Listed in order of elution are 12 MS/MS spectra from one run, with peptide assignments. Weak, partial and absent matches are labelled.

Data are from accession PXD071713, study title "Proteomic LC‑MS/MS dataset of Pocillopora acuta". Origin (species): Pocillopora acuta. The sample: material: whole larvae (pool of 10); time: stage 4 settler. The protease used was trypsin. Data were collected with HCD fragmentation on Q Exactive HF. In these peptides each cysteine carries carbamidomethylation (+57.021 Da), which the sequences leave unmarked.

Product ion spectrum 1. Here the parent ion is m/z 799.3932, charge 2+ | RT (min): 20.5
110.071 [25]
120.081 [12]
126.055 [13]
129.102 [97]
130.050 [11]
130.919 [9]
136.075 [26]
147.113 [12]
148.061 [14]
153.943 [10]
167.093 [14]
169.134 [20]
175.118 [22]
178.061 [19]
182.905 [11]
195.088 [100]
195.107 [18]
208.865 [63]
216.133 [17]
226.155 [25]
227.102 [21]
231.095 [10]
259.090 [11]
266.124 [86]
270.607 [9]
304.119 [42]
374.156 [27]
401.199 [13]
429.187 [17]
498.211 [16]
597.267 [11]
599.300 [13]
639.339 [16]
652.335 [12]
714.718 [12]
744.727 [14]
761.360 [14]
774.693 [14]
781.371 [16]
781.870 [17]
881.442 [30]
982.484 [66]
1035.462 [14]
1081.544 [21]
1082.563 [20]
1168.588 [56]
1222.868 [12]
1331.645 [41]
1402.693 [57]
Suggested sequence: GHAYSVTGATTVNYR at M+1 99%
Fragment annotation: [(110.071, "H immonium"), (136.075, "Y immonium"), (167.093, "a2"), (175.118, "y1"), (195.088, "b2"), (266.124, "b3"), (429.187, "b4"), (498.211, "b5-H2O"), (597.267, "b6-H2O"), (652.335, "y5"), (761.360, "y14-H2O^2"), (881.442, "y8"), (982.484, "y9"), (1081.544, "y10"), (1168.588, "y11"), (1331.645, "y12"), (1402.693, "y13")]

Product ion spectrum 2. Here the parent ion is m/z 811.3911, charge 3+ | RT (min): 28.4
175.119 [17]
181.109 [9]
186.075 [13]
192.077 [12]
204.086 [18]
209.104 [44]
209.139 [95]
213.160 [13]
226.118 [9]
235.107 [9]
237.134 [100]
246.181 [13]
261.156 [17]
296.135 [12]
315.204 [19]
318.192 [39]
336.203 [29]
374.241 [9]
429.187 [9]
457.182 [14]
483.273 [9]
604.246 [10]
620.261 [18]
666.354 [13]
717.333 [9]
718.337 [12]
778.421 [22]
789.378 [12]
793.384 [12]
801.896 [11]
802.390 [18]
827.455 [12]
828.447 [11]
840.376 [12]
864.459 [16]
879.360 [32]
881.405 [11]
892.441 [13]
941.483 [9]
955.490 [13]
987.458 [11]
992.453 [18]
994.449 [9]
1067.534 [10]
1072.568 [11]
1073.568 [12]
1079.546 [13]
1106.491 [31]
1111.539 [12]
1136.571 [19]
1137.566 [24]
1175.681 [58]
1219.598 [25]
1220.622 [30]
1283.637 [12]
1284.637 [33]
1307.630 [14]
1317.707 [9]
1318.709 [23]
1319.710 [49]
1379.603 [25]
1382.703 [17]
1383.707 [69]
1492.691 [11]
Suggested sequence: AHSLQSTDYGHDLNSAM[Oxidation]VLLNK at M+2 35%; else AHSLQSTDYGHDLN[Deamidated]SAM[Oxidation]VLLNK at M+1 15%
Fragment annotation under the best match: [(181.109, "a2"), (209.104, "b2"), (261.156, "y2"), (296.135, "b3"), (374.241, "y3"), (840.376, "b8"), (1079.546, "y20-CH4SO^2"), (1111.539, "y20^2")]

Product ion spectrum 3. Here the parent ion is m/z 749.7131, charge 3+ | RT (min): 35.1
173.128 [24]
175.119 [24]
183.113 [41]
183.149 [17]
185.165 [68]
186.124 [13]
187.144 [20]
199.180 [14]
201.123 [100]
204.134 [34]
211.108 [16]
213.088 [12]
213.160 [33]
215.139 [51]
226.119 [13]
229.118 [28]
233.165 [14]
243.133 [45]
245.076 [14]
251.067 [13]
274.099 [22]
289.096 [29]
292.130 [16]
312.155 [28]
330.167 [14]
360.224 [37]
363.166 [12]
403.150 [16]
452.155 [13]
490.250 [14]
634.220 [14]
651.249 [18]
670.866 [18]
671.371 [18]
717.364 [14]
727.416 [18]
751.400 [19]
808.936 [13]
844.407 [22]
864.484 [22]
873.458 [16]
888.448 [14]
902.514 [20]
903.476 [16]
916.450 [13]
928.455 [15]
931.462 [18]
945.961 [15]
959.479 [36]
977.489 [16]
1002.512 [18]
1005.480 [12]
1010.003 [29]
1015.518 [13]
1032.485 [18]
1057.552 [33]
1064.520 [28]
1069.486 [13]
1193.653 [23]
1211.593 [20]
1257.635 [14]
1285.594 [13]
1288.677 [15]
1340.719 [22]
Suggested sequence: LEIDESATVADLKNQLETEK at M+1 50%
Fragment annotation: [(215.139, "a2"), (243.133, "b2"), (844.407, "y7-NH3"), (888.448, "y16^2"), (945.961, "y17^2"), (977.489, "b18-NH3^2"), (1002.512, "y18^2"), (1257.635, "b12"), (1288.677, "y11")]

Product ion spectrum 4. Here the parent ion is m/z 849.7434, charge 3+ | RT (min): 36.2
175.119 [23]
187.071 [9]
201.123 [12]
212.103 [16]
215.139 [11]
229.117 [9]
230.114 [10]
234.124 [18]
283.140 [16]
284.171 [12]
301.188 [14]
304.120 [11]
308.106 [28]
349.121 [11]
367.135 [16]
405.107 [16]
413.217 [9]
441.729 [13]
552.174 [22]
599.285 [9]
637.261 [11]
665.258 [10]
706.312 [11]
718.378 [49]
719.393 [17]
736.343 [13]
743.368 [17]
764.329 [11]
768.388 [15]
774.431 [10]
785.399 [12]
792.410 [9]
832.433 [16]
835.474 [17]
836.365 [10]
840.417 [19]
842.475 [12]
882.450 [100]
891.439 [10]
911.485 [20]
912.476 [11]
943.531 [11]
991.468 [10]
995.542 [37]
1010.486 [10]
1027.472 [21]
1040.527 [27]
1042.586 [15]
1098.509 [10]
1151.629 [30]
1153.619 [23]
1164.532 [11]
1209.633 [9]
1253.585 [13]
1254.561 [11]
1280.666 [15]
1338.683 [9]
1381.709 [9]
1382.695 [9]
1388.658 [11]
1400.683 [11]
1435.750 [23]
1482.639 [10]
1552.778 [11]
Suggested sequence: FCEDIVTQGNTEGVLPCLVEHK at M+2 99%
Fragment annotation: [(284.171, "y2"), (308.106, "b2"), (405.107, "int CED"), (413.217, "y3"), (441.729, "y7^2"), (552.174, "b4"), (599.285, "int PCLVE"), (637.261, "a5"), (665.258, "b5"), (736.343, "int PCLVEH"), (764.329, "b6"), (768.388, "y14-NH3^2"), (785.399, "y6"), (882.450, "y7"), (891.439, "y16^2"), (995.542, "y8"), (1151.629, "y10"), (1280.666, "y11"), (1381.709, "y12"), (1552.778, "y14")]

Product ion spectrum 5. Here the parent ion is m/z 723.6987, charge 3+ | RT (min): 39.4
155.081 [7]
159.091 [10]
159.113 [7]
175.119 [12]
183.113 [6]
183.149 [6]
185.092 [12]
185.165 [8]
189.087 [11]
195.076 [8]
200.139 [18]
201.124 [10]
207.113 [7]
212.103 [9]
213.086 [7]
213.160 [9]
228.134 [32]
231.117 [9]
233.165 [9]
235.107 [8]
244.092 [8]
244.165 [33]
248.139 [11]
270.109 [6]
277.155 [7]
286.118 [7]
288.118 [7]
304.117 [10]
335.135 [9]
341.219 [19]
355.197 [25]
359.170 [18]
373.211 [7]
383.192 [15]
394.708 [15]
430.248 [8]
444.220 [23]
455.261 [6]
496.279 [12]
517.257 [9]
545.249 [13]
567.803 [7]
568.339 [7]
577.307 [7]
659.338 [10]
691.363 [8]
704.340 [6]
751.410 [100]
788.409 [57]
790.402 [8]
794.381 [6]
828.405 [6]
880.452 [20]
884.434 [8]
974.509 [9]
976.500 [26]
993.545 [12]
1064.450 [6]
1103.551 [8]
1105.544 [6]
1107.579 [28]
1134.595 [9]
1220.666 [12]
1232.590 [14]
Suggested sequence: ETGILYMKEESVPNFWPK at M+1 99%
Fragment annotation: [(159.091, "W immonium"), (207.113, "y3-NH3^2"), (213.086, "b2-H2O"), (244.165, "y2"), (270.109, "b3-H2O"), (288.118, "b3"), (359.170, "int PNF"), (383.192, "b4-H2O"), (394.708, "y6^2"), (430.248, "y3"), (496.279, "b5-H2O"), (545.249, "int PNFW"), (577.307, "y4"), (659.338, "b6-H2O"), (691.363, "y5"), (788.409, "y6"), (884.434, "y14^2"), (974.509, "y8"), (1103.551, "y9"), (1232.590, "y10")]

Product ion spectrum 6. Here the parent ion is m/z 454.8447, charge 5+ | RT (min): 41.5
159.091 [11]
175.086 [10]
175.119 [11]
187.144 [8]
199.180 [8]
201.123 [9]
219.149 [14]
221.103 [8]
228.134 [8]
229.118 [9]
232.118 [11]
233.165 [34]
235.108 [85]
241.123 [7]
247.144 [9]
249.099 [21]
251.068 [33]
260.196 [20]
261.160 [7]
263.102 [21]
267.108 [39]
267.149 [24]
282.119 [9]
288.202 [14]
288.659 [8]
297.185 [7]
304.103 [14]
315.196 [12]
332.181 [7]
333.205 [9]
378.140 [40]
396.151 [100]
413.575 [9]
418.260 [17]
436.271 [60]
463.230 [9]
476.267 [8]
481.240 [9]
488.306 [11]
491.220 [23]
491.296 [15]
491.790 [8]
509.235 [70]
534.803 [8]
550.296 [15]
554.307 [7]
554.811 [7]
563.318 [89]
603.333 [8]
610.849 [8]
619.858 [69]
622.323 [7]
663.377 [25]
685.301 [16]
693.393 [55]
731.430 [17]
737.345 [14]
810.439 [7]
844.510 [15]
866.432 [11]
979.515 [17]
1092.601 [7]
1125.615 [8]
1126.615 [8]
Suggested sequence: EHEIIDFFLGSHLKDEVLK at M+1 99%
Fragment annotation: [(201.123, "int ID-CO"), (229.118, "int ID"), (233.165, "int FL-CO"), (235.108, "int DF-CO"), (249.099, "b2-H2O"), (260.196, "y2"), (261.160, "int FL"), (263.102, "int DF"), (267.108, "b2"), (282.119, "int GSH"), (378.140, "b3-H2O"), (396.151, "b3"), (413.575, "y11^3"), (481.240, "a4"), (488.306, "y4"), (491.220, "b4-H2O"), (491.296, "y8^2"), (509.235, "b4"), (534.803, "y9^2"), (554.307, "y10-H2O^2"), (554.811, "y10-H2O^2 13C"), (563.318, "y10^2"), (603.333, "y5"), (610.849, "y11-H2O^2"), (619.858, "y11^2"), (622.323, "b5"), (693.393, "y12^2"), (731.430, "y6"), (737.345, "b6"), (844.510, "y7"), (1125.615, "y10"), (1126.615, "y10 13C")]

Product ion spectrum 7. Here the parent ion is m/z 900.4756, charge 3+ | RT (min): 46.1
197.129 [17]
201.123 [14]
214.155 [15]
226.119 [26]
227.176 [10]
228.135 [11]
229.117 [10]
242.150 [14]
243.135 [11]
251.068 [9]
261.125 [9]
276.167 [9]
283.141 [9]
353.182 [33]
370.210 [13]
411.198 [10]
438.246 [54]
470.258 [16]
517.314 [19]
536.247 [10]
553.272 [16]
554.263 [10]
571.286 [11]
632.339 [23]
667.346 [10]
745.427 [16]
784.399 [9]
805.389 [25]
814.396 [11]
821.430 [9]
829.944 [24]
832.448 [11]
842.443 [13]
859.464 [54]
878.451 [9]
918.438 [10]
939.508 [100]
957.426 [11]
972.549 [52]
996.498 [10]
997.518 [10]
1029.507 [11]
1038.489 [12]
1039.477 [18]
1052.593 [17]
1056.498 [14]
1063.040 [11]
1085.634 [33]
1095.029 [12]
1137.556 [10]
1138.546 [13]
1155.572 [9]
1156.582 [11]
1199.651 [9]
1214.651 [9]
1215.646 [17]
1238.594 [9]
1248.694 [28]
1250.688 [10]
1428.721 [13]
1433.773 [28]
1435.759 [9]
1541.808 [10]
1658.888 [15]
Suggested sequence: GNQATVLLENPQGQYLLNLDQLTR at M+1 80%; else GNQATVLLEN[Deamidated]PQGQYLLNLDQLTR 10%
Fragment annotation under the best match: [(276.167, "y2"), (283.141, "int PQG"), (411.198, "int PQGQ"), (470.258, "int LLEN"), (517.314, "y4"), (553.272, "b6-H2O"), (554.263, "b6-NH3"), (571.286, "b6"), (632.339, "y5"), (667.346, "b7-NH3"), (745.427, "y6"), (821.430, "y14-NH3^2"), (829.944, "y14^2"), (842.443, "y7-NH3"), (859.464, "y7"), (878.451, "y15-NH3^2"), (972.549, "y8"), (1085.634, "y9"), (1248.694, "y10"), (1433.773, "y12"), (1658.888, "y14")]

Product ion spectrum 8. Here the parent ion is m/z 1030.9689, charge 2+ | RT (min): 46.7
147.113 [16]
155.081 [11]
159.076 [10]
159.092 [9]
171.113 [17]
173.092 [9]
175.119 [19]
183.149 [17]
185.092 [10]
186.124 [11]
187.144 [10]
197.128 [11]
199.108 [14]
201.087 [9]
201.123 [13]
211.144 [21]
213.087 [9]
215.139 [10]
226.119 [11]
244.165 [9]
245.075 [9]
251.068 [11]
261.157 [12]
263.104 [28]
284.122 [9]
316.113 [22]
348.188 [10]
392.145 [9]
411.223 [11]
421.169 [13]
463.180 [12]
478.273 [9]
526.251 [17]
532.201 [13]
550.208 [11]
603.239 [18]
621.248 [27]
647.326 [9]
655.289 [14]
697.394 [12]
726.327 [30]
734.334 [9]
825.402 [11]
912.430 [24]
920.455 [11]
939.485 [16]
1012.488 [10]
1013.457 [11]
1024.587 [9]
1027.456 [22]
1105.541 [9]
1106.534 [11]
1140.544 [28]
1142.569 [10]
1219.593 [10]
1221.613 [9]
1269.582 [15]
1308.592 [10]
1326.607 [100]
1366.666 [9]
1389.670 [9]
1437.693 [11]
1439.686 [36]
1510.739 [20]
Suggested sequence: SAFDEAIGELDSVAEDTYK at M+1 99%
Fragment annotation: [(147.113, "y1"), (159.076, "b2"), (171.113, "int IG"), (173.092, "int EA-CO"), (201.087, "int EA"), (245.075, "int DE"), (263.104, "int FD"), (316.113, "int DEA"), (392.145, "int FDE"), (411.223, "y3"), (421.169, "b4"), (463.180, "int AFDE"), (526.251, "y4"), (532.201, "b5-H2O"), (550.208, "b5"), (603.239, "b6-H2O"), (621.248, "b6"), (655.289, "y5"), (726.327, "y6"), (734.334, "b7"), (825.402, "y7"), (912.430, "y8"), (1027.456, "y9"), (1140.544, "y10"), (1269.582, "y11"), (1308.592, "y12-H2O"), (1326.607, "y12"), (1439.686, "y13"), (1510.739, "y14")]

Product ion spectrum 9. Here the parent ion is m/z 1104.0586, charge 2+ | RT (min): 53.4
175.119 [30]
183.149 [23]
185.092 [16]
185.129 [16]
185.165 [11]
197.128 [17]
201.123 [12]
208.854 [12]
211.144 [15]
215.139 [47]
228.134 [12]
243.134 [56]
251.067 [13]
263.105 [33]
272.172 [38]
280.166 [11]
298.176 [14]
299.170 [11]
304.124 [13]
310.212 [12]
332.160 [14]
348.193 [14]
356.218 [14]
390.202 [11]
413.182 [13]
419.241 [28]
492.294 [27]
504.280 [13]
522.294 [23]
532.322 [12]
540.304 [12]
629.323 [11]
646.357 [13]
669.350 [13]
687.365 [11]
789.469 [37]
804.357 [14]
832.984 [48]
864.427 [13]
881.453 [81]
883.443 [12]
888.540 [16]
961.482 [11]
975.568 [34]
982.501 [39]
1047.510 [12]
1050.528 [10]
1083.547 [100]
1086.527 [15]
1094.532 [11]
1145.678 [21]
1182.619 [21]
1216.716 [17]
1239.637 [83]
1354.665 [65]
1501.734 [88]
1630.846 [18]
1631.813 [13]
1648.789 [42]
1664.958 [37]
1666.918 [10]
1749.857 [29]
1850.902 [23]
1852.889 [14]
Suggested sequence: ELITTFFDGVTTPYEGFLR at M+1 99%
Fragment annotation: [(175.119, "y1"), (201.123, "int VT"), (215.139, "a2"), (243.134, "b2"), (263.105, "int FD"), (356.218, "b3"), (492.294, "y4"), (540.304, "b5-H2O"), (864.427, "y7-NH3"), (881.453, "y7"), (982.501, "y8"), (1083.547, "y9"), (1182.619, "y10"), (1239.637, "y11"), (1354.665, "y12"), (1501.734, "y13"), (1648.789, "y14"), (1749.857, "y15"), (1850.902, "y16")]

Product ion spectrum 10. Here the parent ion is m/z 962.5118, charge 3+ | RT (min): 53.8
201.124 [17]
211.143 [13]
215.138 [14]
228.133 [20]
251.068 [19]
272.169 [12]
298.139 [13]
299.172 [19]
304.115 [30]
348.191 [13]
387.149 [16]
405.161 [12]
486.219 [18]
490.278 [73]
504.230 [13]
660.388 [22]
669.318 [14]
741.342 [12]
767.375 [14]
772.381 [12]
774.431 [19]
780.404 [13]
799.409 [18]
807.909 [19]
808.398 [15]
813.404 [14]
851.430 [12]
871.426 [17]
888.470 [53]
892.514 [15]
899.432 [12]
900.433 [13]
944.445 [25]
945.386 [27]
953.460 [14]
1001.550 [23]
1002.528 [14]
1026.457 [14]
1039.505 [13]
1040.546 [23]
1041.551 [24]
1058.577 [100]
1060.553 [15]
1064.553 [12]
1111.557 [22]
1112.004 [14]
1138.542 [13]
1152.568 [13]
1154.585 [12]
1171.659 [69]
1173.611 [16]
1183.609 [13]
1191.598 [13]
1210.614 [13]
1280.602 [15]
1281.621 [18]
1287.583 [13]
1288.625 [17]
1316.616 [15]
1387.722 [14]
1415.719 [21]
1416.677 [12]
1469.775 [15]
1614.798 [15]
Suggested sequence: STDTVFINTTHVVQAVIGLNNGLPFAR at M+1 98%
Fragment annotation: [(201.124, "int TV"), (211.143, "int LP"), (228.133, "int IN"), (299.172, "int VQA"), (304.115, "b3"), (348.191, "int TVF"), (387.149, "b4-H2O"), (405.161, "b4"), (486.219, "b5-H2O"), (490.278, "y4"), (504.230, "b5"), (660.388, "y6"), (774.431, "y7"), (807.909, "b15^2"), (888.470, "y8"), (1001.550, "y9"), (1041.551, "y10-NH3"), (1058.577, "y10"), (1171.659, "y11"), (1387.722, "a13"), (1415.719, "b13"), (1614.798, "b15")]

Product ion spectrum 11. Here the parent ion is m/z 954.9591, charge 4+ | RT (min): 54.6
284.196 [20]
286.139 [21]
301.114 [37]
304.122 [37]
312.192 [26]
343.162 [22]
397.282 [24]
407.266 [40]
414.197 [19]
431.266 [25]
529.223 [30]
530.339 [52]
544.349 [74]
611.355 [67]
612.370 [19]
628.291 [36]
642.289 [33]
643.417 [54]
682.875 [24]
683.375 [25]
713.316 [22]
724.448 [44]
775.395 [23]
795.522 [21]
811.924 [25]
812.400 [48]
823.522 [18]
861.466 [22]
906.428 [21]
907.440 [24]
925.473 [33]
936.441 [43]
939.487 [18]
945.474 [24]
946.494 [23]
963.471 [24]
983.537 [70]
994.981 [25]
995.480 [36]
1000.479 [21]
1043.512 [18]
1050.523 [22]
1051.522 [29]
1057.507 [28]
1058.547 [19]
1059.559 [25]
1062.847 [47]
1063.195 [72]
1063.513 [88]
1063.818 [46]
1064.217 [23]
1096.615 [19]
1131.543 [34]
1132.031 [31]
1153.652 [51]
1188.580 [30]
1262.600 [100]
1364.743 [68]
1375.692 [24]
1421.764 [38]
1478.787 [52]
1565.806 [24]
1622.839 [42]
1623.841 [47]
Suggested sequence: DANIDVPPQGFDAVICLGNSFAHLPDFQGDLTNQK at M+3 65%; else DANIDVPPQGFDAVICLGN[Deamidated]SFAHLPDFQGDLTNQK at M+2 15%; else DANIDVPPQ[Deamidated]GFDAVICLGNSFAHLPDFQGDLTNQK at M+2 10%
Fragment annotation under the best match: [(284.196, "int AVI"), (286.139, "int DAV"), (301.114, "b3"), (343.162, "int NID"), (414.197, "b4"), (529.223, "b5"), (628.291, "b6"), (642.289, "int PPQGFD"), (775.395, "y7"), (936.441, "y25^3"), (994.981, "y18^2"), (995.480, "y18^2 13C"), (1050.523, "y9"), (1051.522, "y19^2"), (1062.847, "y29^3"), (1131.543, "y20^2"), (1262.600, "y11"), (1375.692, "y12")]

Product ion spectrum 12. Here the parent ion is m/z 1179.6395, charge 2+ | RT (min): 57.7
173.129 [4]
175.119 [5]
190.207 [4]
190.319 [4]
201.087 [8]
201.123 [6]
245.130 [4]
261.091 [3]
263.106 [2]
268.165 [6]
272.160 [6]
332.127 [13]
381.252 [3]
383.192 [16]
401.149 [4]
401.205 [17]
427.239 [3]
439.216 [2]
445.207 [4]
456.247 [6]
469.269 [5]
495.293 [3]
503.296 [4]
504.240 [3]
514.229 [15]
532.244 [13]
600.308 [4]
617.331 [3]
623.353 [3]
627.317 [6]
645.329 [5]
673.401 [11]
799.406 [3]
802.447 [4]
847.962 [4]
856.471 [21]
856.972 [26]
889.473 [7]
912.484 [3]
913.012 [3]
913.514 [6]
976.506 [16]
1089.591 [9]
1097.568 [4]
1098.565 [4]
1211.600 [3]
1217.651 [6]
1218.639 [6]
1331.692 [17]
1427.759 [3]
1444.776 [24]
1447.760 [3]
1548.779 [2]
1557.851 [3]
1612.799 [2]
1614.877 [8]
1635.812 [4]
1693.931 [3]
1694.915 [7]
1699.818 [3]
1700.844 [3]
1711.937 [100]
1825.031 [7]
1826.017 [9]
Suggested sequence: SIAEMLPGILNQLSSEGLTNLR at M+2 99%
Fragment annotation: [(173.129, "a2"), (175.119, "y1"), (201.087, "int AE"), (201.123, "b2"), (245.130, "int ML"), (261.091, "int EM"), (268.165, "int LPG"), (272.160, "b3"), (332.127, "int AEM"), (381.252, "int LPGI"), (383.192, "b4-H2O"), (401.205, "b4"), (495.293, "int PGILN"), (503.296, "y4"), (514.229, "b5-H2O"), (532.244, "b5"), (617.331, "a6"), (623.353, "int PGILNQ"), (627.317, "b6-H2O"), (645.329, "b6"), (673.401, "y6"), (799.406, "b8"), (802.447, "y7"), (847.962, "y16-NH3^2"), (856.471, "y16^2"), (856.972, "y16^2 13C"), (889.473, "y8"), (912.484, "b9"), (913.012, "y17^2"), (913.514, "y17^2 13C"), (976.506, "y9"), (1089.591, "y10"), (1217.651, "y11"), (1331.692, "y12"), (1427.759, "y13-NH3"), (1444.776, "y13"), (1557.851, "y14"), (1614.877, "y15"), (1693.931, "y16-H2O"), (1694.915, "y16-NH3"), (1711.937, "y16"), (1825.031, "y17")]